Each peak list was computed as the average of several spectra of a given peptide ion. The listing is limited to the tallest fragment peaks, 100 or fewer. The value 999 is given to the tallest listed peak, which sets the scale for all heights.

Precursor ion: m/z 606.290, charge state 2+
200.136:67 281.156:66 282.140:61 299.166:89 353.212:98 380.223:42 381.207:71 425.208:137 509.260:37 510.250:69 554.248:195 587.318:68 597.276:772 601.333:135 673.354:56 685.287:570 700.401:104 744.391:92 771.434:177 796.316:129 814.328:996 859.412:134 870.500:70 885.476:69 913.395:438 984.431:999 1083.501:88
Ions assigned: 425.208 y3, 554.248 y4, 685.287 y5, 814.328 y6, 913.395 y7, 984.431 y8, 1083.501 y9, 299.166 b3, 796.316 y6-H2O, 281.156 b3-H2O, 282.140 b3-NH3, 380.223 b4-H2O, 381.207 b4-NH3, 509.260 b5-H2O, 510.250 b5-NH3, 200.136 a2, 597.276 p-H2O++
Possible identities:
1. QVAVEMEYSR [99%]
Mods: none
Molecular formula: C51H82N14O18S
Share of listed intensity explained: 83%

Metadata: The sample material stems from Zea mays. Note that fragmentation was by CID.